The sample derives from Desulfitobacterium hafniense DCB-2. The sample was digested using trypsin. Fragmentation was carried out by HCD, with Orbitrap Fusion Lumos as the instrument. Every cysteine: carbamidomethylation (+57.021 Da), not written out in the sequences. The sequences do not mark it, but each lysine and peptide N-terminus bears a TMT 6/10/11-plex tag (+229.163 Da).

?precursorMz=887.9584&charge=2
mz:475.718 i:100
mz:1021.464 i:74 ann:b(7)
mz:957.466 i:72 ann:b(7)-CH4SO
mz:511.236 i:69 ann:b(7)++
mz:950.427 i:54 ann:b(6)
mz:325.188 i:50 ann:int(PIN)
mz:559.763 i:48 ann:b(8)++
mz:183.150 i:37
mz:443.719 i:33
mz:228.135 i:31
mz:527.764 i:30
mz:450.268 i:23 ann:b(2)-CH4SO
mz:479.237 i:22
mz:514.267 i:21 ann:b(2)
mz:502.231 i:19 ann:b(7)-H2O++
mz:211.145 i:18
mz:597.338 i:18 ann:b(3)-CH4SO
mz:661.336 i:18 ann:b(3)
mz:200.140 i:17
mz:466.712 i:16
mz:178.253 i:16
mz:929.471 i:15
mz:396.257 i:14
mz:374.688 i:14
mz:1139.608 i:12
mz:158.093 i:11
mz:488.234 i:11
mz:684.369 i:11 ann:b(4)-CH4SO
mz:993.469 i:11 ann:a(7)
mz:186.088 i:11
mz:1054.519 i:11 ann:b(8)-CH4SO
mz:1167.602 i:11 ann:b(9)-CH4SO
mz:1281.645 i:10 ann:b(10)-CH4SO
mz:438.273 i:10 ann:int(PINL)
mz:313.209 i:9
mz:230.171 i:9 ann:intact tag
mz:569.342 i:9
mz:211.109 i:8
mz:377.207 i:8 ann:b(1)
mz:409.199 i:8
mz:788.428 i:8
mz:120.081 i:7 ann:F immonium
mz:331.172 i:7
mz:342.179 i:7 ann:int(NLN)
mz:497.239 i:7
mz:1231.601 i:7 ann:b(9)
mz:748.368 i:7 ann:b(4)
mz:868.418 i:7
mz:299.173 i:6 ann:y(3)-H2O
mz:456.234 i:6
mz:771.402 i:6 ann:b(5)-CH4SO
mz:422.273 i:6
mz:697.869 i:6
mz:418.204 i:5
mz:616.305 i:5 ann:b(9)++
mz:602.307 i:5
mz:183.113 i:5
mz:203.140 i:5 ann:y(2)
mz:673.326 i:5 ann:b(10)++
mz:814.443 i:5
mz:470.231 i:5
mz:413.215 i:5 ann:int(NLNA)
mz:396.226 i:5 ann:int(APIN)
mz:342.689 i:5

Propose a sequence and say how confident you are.
M[+15.9949]HFSSDAPINLNAL
Posterior probability: 0.99
Close rivals: none in contention